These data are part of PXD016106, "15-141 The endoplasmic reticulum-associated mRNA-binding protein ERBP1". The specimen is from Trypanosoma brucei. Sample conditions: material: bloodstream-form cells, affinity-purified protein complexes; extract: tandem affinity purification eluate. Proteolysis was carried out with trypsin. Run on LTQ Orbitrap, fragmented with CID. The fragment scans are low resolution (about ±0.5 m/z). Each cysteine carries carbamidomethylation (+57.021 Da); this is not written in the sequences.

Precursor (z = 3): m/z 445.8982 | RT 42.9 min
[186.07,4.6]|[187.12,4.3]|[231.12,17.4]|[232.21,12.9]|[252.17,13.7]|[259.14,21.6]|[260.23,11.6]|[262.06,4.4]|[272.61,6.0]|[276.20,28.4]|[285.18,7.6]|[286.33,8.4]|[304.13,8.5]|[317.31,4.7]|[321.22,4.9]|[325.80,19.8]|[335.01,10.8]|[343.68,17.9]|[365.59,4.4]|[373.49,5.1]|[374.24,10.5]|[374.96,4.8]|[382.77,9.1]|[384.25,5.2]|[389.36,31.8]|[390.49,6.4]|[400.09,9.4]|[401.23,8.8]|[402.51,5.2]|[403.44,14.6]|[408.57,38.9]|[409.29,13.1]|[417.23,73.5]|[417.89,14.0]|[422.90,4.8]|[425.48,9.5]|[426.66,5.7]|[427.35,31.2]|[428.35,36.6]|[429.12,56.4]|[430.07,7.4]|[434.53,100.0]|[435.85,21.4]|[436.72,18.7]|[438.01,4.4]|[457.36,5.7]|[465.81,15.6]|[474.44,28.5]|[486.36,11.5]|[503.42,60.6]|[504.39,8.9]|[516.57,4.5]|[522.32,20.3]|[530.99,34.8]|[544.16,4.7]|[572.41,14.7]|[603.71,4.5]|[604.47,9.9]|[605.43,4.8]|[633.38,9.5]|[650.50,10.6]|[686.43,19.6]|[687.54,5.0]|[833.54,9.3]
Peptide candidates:
1. SHTVFNFNLTR (prob. 99%)
PTMs: none | Molecular formula: C60H90N18O17 | Precursor error: -0.3 ppm | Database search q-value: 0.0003 | From protein: Kinesin-like protein (Tb06.28P18.680, Q585N4) | Protein positions: 223-233 | Protein's organism: Trypanosoma brucei | Precursor neutral mass: 1334.673 Da
Peak labels: {"y2": 276.20, "y5 2+": 325.80, "b6 2+": 343.68, "y6 2+": 382.77, "y3": 389.36, "y3 iso1": 390.49, "b7 2+ or y10 3+": 417.23, "b8 2+": 474.44, "y4-NH3": 486.36, "y4": 503.42, "y4 iso1": 504.39, "b9 2+": 530.99, "b5": 572.41, "y5-NH3": 633.38, "y5": 650.50, "b6": 686.43, "b6 iso1": 687.54, "b7": 833.54}